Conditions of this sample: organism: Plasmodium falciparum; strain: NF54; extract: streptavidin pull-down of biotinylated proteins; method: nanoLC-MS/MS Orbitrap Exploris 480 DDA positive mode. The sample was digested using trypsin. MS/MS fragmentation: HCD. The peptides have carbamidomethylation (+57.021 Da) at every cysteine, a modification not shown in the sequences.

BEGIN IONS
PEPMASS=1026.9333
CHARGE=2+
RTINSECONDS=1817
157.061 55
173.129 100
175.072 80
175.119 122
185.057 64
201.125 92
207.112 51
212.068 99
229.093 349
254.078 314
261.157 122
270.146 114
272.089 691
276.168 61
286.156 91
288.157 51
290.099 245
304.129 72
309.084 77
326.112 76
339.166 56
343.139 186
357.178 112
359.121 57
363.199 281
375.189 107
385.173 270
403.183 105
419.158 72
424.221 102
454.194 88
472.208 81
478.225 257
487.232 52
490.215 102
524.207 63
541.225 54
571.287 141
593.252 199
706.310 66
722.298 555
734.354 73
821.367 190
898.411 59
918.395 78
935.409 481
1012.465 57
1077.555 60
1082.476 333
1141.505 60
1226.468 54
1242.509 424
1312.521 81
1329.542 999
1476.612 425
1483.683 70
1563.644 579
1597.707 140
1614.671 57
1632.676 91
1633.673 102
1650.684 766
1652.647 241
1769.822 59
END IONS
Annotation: 173.129: SI-CO internal, 175.072: a2, 175.119: y1, 185.057: b2-H2O, 201.125: SI internal, 270.146: SSI-H2O internal, 272.089: b3-H2O, 276.168: y2, 288.157: SSI internal, 290.099: b3, 363.199: y3, 375.189: a4, 385.173: b4-H2O, 403.183: b4, 472.208: b5-H2O, 478.225: y4, 490.215: b5, 593.252: y5, 706.310: b7-H2O, 722.298: y6, 821.367: y7, 935.409: y8, 1082.476: y9, 1242.509: y10, 1312.521: y11-NH3, 1329.542: y11, 1476.612: y12, 1563.644: y13, 1632.676: y14-H2O, 1633.673: y14-H2O 13C, 1650.684: y14
Putative peptide: DSSISSFSCFNVEDDSTR
Assignment confidence: confident
Alternatives: none found
Modified residues: only the fixed ones | Theoretical neutral mass: 2051.8378 Da | Explained intensity: 71% | Cleavages seen: 15 of 17 | Measured neutral mass: 2051.852 Da
Further peaks fit a co-eluting peptide: NNNINNDLENYYFYNK [z=2] - 229.093: b2, 261.157: y2, 343.139: b3, 424.221: y3, 571.287: y4, 734.354: y5